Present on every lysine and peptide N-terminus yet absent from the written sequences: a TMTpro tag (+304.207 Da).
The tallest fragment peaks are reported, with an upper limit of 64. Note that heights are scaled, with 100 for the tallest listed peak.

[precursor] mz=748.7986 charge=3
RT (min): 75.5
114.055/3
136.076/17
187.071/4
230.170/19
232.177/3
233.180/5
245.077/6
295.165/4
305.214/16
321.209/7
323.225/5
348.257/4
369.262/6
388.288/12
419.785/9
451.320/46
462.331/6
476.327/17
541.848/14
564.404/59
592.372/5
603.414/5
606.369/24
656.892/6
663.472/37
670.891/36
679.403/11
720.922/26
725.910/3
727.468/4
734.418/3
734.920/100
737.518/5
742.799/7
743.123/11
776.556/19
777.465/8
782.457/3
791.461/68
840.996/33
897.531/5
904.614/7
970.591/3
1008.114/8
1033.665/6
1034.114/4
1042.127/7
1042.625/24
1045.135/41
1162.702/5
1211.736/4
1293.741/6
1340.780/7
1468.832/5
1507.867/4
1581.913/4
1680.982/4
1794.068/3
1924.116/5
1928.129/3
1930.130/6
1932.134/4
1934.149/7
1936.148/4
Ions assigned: y(1) = 451.320; y(2) = 564.404; y(3) = 663.472; y(4) = 776.556; y(5) = 904.614; y(6) = 1033.665; y(7) = 1162.702; y(8) = 1293.741; y(10) = 1507.867; b(1) = 737.518; b(1)++ = 369.262; b(2)++ = 419.785; b(3)++ = 476.327; b(4)++ = 541.848; b(5) = 1211.736; b(5)++ = 606.369; b(6) = 1340.780; b(6)++ = 670.891; b(7) = 1468.832; b(7)++ = 734.920; b(8) = 1581.913; b(8)++ = 791.461; b(9) = 1680.982; b(9)++ = 840.996; b(10) = 1794.068; b(10)++ = 897.531; b(7)-H2O++ = 725.910; b(8)-H2O++ = 782.457; p-H2O+++ = 742.799; p-NH3+++ = 743.123; intact tag = 305.214
Plausible peptides:
1) KTIMEEQLVLK, probability 0.99
PTMs: only the fixed ones
Precursor error: -0.2 ppm
Matched intensity: 67%
Protein match: Complex I assembly factor ACAD9, mitochondrial (ACAD9, Q9H845)
Position in protein: 521-531
Taxon: Homo sapiens
Precursor neutral mass: 2243.374 Da
Order taken from the database: none

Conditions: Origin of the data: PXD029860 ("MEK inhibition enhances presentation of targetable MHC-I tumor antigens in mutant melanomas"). Organism: Homo sapiens. The study asks how MEK inhibition changes the repertoire of MHC-I-presented peptides in NRAS or BRAF mutant melanoma cell lines. Quantitative immunopeptidomics, with ubiquitination and protein expression profiling, compared MEK inhibitor-treated cells with controls to find upregulated tumor antigens that can then be targeted with pMHC-specific T cell engagers and antibody drug conjugates. Recorded for this sample: strain: SK-MEL-28; material: melanoma cells. Protease for the digest: trypsin. Setup: Orbitrap Exploris 480, HCD.